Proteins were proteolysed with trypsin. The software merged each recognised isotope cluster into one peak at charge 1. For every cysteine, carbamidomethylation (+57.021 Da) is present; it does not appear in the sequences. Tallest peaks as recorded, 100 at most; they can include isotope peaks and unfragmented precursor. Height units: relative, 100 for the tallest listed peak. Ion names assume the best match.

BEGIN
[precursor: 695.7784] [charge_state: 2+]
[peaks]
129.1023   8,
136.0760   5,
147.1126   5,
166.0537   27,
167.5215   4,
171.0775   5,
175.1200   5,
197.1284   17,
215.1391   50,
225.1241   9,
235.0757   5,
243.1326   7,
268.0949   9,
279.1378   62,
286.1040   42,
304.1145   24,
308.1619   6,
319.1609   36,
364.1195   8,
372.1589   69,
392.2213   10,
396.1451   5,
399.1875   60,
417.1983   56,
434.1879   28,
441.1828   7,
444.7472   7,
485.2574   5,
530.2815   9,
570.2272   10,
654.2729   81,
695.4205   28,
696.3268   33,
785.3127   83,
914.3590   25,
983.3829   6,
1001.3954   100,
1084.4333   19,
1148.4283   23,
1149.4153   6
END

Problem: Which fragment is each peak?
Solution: y9 1001.3954; y7 785.3127; y6 654.2729; b3-H2O 372.1589; a2 215.1391; y3 319.1609; y4 434.1879; y8 914.3590; y10 1148.4283; b2-H2O 225.1241; y1-H2O 129.1023; int. M[Oxidation]SE 364.1195; b2 243.1326; y9-H2O 983.3829; Imm-Y 136.0760; int. M[Oxidation]S 235.0757; y1 147.1126

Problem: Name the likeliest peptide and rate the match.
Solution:
* ELM[Oxidation]SEMGYDGDK (0.99)